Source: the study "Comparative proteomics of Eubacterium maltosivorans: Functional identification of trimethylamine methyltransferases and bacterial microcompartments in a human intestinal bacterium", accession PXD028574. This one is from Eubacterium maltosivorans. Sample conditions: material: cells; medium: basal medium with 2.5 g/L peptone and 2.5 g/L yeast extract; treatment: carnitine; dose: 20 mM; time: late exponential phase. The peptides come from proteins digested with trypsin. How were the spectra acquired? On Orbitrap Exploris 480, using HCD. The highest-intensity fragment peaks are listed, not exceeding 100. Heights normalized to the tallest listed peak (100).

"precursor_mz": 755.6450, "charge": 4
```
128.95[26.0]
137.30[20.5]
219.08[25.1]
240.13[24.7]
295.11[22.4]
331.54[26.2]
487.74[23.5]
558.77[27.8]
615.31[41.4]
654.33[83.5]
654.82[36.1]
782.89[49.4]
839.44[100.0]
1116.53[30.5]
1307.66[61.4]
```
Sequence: M[Oxidation]AEGIKGEGLNLIIGSIPYSDKDIGDAVK (0.60) / other (0.40)
Assignments: 1307.66 = y12, 654.33 = y12(2+), 782.89 = y15(2+), 839.44 = y16(2+), 219.08 = b2, 1116.53 = b11, 558.77 = b11(2+), 615.31 = b12(2+)